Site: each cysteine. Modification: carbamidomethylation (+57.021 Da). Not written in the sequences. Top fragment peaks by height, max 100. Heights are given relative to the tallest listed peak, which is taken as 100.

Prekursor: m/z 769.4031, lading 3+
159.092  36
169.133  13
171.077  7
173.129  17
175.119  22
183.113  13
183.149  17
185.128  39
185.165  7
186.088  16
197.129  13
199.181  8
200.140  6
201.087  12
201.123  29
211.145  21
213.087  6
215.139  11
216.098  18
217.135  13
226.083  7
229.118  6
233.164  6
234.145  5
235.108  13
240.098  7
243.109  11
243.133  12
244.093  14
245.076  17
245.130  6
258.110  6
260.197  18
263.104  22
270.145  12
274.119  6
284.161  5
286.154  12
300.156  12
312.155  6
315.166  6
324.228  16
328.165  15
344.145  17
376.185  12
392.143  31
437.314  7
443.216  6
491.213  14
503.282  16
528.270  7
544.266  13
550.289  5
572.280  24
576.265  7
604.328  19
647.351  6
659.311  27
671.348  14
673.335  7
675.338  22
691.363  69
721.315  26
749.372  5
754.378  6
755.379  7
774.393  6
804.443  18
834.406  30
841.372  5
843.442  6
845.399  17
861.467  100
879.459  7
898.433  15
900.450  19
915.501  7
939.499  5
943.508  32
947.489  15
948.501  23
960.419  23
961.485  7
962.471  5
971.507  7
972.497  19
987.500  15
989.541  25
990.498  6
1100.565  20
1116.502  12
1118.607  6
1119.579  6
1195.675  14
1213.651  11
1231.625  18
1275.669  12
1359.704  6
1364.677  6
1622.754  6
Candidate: ALFDEVVTSLNQQGISTNELK
Estimated confidence: 99%
Precursor error: +3.2 ppm; Explained intensity: 32%; Bonds covered: 12 of 20; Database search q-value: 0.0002; Protein: Myosin motor domain-containing protein (PANT1444_LOCUS8416, A0A7S0HLT6); Residues: 237-257
Assigned peaks: 260.197 = y2, 503.282 = y4, 604.328 = y5, 691.363 = y6, 804.443 = y7, 861.467 = y8, 1231.625 = y11, 185.128 = b2, 576.265 = b5, 675.338 = b6, 774.393 = b7, 962.471 = b9, 971.507 = y9-18, 972.497 = y9-17, 1100.565 = y10-17, 550.289 = y10-18^2, 315.166 = internal-SLN, 344.145 = internal-DEV, 376.185 = internal-LFD, 392.143 = internal-FDE, 443.216 = internal-DEVV, 491.213 = internal-FDEV

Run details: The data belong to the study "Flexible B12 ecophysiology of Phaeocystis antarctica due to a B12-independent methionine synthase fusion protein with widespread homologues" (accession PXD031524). The sample was sourced from Phaeocystis antarctica. The digesting enzyme was trypsin. Measurements were performed with Q Exactive as the instrument.